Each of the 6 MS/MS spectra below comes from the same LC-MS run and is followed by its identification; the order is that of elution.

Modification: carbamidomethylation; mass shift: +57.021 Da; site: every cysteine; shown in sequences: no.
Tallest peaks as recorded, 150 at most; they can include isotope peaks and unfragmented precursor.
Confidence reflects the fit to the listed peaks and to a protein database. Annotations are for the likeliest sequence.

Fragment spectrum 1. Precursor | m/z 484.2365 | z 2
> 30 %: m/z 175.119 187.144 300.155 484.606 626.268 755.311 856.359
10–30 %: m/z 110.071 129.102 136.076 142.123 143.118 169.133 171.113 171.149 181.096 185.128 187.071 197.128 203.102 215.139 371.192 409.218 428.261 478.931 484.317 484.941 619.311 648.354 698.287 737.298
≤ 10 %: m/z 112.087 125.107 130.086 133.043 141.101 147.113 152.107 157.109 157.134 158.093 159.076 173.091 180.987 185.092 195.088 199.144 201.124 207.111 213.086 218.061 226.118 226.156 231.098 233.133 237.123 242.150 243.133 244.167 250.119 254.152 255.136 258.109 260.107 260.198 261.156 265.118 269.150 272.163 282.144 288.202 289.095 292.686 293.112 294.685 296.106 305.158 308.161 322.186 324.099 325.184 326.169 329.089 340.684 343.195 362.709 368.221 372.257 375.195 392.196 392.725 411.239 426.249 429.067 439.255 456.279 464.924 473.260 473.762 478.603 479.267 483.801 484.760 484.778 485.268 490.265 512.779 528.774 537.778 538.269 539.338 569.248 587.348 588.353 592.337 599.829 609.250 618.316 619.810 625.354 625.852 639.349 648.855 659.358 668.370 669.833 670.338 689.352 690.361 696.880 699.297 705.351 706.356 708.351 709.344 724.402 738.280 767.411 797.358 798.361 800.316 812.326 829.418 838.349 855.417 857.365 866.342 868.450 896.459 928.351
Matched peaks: y_1 147.113; y_2 261.156; y_3 375.195; y_4 538.269; y_5 698.287; y_6 797.358; b_2 171.113; y_1-H2O 129.102; y_1-NH3 130.086; a_2 143.118; immonium C(cam) 133.043; immonium Y 136.076; y_6 isotope 798.361
Peptide call: GLVCYNNK, probable, 90%
Modified residues: only the fixed ones; Share of listed intensity explained: 9%; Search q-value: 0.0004; Species: Bos taurus; Precursor neutral mass: 966.458 Da; Stretches of unproven order: G1-L2
Likely interfering peptide: LTEGCSFR (2+, m/z 485.23): y_1 175.119; b_2 215.139; y_2 322.186; y_3 409.218; y_4 569.248; y_5 626.268; y_6 755.311; y_7 856.359

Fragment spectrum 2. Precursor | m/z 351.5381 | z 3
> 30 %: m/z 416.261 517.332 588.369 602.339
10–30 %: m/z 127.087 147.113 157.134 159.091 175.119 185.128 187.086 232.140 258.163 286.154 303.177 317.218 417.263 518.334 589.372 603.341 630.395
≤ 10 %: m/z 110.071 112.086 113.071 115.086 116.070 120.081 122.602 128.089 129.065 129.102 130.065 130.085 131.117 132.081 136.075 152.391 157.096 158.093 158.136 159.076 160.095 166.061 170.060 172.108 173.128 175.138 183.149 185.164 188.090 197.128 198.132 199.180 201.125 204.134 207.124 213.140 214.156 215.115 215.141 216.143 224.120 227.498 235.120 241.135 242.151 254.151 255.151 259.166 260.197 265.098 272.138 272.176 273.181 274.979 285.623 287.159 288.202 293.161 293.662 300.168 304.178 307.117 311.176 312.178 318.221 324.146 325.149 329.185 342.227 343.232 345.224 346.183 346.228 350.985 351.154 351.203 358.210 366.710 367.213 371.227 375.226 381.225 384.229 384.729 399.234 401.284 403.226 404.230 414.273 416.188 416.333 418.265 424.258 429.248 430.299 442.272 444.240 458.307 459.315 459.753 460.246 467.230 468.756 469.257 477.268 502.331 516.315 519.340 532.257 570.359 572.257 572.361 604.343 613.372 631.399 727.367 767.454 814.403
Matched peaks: y_1 175.119; y_2 288.202; y_3 401.284; y_4 502.331; y_5 630.395; y_6 767.454; y_6++ 384.229; y_7++ 477.268; b_2 286.154; y_1-NH3 158.093; y_5-NH3 613.372; y_6-H2O++ 375.226; y_7-NH3++ 468.756; a_2 258.163; immonium H 110.071; immonium R-NH3 112.086; immonium W 159.091; immonium W isotope 160.095; a_2 isotope 259.166; b_2 isotope 287.159; y_6++ isotope 384.729; y_7-NH3++ isotope 469.257; y_5 isotope 631.399
Peptide call: VWHQTLLR, secure, 99%
Modified residues: none; Share of listed intensity explained: 18%; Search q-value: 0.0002; Precursor neutral mass: 1051.592 Da; Stretches of unproven order: none

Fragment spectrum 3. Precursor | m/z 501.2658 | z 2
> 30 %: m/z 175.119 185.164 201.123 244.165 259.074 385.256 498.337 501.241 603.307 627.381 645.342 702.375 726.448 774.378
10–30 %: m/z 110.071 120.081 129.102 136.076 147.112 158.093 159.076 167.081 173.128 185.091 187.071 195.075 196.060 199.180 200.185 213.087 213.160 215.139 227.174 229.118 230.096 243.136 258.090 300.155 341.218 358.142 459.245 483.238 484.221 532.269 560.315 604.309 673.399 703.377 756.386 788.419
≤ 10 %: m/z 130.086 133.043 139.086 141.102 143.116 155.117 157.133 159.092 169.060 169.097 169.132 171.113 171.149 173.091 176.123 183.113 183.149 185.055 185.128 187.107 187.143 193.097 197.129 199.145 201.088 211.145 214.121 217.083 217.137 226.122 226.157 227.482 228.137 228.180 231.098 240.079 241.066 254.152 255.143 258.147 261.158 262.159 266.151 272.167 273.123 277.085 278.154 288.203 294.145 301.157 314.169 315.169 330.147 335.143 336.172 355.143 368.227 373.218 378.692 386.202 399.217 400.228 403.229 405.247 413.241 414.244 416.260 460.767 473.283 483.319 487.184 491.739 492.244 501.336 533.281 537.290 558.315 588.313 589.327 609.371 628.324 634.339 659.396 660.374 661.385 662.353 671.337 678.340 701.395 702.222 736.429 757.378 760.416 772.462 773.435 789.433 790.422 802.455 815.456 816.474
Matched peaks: y_1 175.119; y_3 403.229; y_4 532.269; y_5 603.307; y_6 702.375; y_7 815.456; b_2 187.071; b_3 300.155; b_4 399.217; y_1-NH3 158.093; y_2-NH3 273.123; y_3-NH3 386.202; b_2-H2O 169.060; a_2 159.076; internal AEL 314.169; internal IVAE 413.241; y_1 isotope 176.123; b_3 isotope 301.157; y_5 isotope 604.309; y_6 isotope 703.377
Peptide call: DAIVAELDR, secure, 99%
Modified residues: none; Share of listed intensity explained: 21%; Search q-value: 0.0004; Species: Bos taurus; Precursor neutral mass: 1000.517 Da; Stretches of unproven order: D1-A2, L7-D8

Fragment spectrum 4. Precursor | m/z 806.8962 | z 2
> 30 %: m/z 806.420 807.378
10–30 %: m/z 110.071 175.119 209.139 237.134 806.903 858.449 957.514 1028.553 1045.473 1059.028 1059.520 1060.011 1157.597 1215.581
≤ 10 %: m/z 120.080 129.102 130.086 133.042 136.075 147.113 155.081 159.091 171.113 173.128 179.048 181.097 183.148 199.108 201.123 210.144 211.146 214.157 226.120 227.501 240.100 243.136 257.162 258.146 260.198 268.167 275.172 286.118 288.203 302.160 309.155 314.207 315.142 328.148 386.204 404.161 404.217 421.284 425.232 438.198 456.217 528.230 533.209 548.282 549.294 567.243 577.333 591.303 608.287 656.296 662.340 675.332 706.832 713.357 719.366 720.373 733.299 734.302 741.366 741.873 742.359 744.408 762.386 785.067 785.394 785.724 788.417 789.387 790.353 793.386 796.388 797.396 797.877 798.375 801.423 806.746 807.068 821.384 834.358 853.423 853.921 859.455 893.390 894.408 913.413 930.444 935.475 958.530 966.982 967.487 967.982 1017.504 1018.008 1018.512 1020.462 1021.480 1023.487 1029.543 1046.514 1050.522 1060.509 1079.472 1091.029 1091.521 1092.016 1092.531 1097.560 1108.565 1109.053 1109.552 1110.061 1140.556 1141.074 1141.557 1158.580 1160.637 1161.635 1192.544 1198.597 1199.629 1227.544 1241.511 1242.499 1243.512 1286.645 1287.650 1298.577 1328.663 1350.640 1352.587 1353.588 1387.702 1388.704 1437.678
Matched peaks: y_1 175.119; y_2 288.203; y_6 744.408; y_7 801.423; y_8 858.449; y_9 957.514; y_10 1028.553; y_11 1157.597; y_12 1286.645; y_13 1387.702; b_3 226.120; b_5 456.217; b_7 656.296; y_11-NH3 1140.556; y_15-H2O++ 762.386; b_4-H2O 309.155; b_5-H2O 438.198; b_6-H2O 567.243; b_12-H2O 1079.472; precursor-NH3++ 798.375; precursor++ 806.903; internal PTE 328.148; internal PTEEA 528.230; y_8 isotope 859.455; y_11-NH3 isotope 1141.557; y_12 isotope 1287.650; y_13 isotope 1388.704
Peptide call: AGPTEEAVGGPMEVLR, probable, 90%
Modified residues: none; Share of listed intensity explained: 18%; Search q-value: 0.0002; Species: Bos taurus; Precursor neutral mass: 1611.778 Da; Stretches of unproven order: A1-P3, P11-V14

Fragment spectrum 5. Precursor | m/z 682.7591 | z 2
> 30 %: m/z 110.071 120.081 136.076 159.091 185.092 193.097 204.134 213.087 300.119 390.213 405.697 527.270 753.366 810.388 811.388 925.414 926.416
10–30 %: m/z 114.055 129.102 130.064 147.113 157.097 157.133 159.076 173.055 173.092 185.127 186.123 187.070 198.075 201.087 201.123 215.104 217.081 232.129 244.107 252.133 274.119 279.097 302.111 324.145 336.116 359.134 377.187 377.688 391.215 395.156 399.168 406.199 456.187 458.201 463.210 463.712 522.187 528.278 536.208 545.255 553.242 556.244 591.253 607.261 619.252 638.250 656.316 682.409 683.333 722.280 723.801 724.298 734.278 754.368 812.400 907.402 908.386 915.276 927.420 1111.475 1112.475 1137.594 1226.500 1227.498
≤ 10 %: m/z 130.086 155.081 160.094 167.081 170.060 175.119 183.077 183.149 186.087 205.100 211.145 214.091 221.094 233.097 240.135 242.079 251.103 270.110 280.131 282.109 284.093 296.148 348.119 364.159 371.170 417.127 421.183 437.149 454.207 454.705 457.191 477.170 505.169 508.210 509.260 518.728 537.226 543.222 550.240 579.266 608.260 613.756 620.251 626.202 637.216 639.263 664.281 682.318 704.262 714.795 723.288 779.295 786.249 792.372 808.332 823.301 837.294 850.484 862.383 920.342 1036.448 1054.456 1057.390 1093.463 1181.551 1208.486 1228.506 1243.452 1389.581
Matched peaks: y_2 232.129; y_5 579.266; b_2 233.097; b_3 348.119; b_5 626.202; b_6 786.249; b_7 915.276; y_2-NH3 215.104; y_6-NH3 722.280; y_7-NH3 837.294; a_2 205.100; immonium F 120.081; immonium Y 136.076; y_6-NH3 isotope 723.288
Peptide call: MTDYDCEFANV, probable, 90%
Modified residues: only the fixed ones; Share of listed intensity explained: 9%; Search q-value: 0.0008; Species: Bos taurus; Precursor neutral mass: 1363.504 Da; Stretches of unproven order: M1-T2, Y4-D5, F8-A9, N10-V11

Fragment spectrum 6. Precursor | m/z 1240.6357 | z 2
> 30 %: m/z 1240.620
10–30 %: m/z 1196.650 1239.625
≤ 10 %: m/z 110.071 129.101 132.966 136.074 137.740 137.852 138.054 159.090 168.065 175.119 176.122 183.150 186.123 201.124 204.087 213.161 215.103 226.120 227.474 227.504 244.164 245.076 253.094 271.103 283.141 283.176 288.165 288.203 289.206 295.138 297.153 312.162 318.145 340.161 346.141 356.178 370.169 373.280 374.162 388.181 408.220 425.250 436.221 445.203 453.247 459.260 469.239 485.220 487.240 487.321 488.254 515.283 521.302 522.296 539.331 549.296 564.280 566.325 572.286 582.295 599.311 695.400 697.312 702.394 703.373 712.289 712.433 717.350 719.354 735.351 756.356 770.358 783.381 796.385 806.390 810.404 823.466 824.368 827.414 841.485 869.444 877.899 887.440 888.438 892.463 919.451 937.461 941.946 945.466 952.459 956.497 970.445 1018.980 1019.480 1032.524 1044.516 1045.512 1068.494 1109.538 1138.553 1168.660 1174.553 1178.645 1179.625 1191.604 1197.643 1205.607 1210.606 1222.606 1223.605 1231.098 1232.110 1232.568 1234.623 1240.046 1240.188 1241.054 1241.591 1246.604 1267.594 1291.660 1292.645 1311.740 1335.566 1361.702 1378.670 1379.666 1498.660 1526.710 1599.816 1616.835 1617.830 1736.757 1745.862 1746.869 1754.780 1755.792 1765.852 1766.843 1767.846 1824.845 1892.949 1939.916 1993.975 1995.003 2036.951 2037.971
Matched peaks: y_1 175.119; y_7 703.373; y_9 888.438; y_10 945.466; y_11 1044.516; y_12 1191.604; y_14 1361.702; y_17 1616.835; y_18 1745.862; y_19 1892.949; y_20 1993.975; b_4 374.162; b_5 487.240; b_7 735.351; y_12-NH3 1174.553; y_17-NH3 1599.816; y_21-NH3++ 1045.512; b_5-H2O 469.239; b_7-H2O 717.350; precursor++ 1240.620; y_1 isotope 176.122; y_17 isotope 1617.830; y_18 isotope 1746.869
Peptide call: SSQALTFEPSAGIFVGNAGATGLER, probable, 90%
Modified residues: none; Share of listed intensity explained: 39%; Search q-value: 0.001; Species: Bos taurus; Precursor neutral mass: 2479.257 Da; Stretches of unproven order: S1-A4, P9-A11, G12-I13, N17-A18, G19-E24

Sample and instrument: Sample from Bos taurus. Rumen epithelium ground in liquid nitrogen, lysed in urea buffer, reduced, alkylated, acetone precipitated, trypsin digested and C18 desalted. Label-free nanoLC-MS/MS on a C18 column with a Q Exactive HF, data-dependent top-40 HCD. The protein sample was treated with trypsin for digestion. Which instrument and fragmentation? Q Exactive HF and HCD.